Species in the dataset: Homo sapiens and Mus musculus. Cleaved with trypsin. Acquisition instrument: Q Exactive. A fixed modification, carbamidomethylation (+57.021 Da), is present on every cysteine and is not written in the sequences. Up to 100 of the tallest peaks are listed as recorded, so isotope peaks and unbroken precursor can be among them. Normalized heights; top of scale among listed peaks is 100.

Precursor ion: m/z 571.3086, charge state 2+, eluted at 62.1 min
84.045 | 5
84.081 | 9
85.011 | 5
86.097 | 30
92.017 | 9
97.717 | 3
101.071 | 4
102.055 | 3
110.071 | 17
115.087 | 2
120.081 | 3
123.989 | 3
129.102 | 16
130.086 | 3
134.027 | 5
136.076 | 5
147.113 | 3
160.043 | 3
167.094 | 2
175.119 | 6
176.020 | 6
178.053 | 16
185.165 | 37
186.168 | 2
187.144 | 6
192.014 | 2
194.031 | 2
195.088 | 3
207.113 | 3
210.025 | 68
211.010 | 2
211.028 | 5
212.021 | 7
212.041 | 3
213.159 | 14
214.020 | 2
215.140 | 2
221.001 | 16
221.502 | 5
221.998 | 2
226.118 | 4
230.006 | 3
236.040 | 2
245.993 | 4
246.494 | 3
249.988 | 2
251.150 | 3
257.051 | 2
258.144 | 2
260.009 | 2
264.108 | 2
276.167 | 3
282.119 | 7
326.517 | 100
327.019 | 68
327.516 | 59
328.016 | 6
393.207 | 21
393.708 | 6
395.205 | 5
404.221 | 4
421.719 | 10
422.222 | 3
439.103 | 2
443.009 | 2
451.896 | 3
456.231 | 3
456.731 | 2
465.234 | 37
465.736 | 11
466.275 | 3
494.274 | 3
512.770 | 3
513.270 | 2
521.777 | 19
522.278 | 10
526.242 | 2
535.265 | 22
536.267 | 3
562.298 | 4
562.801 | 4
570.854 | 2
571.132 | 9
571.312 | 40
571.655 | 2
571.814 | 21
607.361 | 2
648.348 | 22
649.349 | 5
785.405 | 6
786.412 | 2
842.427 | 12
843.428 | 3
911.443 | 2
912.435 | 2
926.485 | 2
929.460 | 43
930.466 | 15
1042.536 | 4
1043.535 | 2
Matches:
1. VLSGHLMQTR (0.99)
PTMs: none
Chemical formula: C48H84N16O14S
Calculated monoisotopic mass: 1140.6074 Da
Intensity explained: 50%
Bonds covered: 9 of 9
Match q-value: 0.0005
Measured neutral mass: 1140.603 Da
Annotation: y1 +R = 175.12; y2 +T = 276.17; y3 +Q = 404.22; y4 +M = 535.27; y5 +L = 648.35; y6 +H = 785.41; y6++ = 393.21; y7 +G = 842.43; y7++ = 421.72; y8 +S = 929.46; y8++ = 465.23; y9 +L = 1042.54; y9++ = 521.78; b2 +VL = 213.16; b5 +SGH = 494.27; b6 +L = 607.36; y8-H2O = 911.44; y8-NH3 = 912.44; y8-H2O++ = 456.23; y9-H2O++ = 512.77; a2 = 185.17; a5 = 466.28; p-H2O++ = 562.30; p-NH3++ = 562.80; p++ = 571.31; internal-GH-CO = 167.09; internal-GH = 195.09; internal-HL = 251.15; internal-LSG = 258.14; internal-SGH-H2O = 264.11; internal-SGH = 282.12; internal-LSGH = 395.21; Q-NH3 immonium = 84.05; L/I immonium = 86.10; Q immonium = 101.07; H immonium = 110.07; a2 13C = 186.17; y6++ 13C = 393.71; y7++ 13C = 422.22; y8-H2O++ 13C = 456.73; y8++ 13C = 465.74; y9-H2O++ 13C = 513.27; y9++ 13C = 522.28; y4 13C = 536.27; p++ 13C = 571.81; y5 13C = 649.35; y6 13C = 786.41; y7 13C = 843.43; y8 13C = 930.47; y9 13C = 1043.54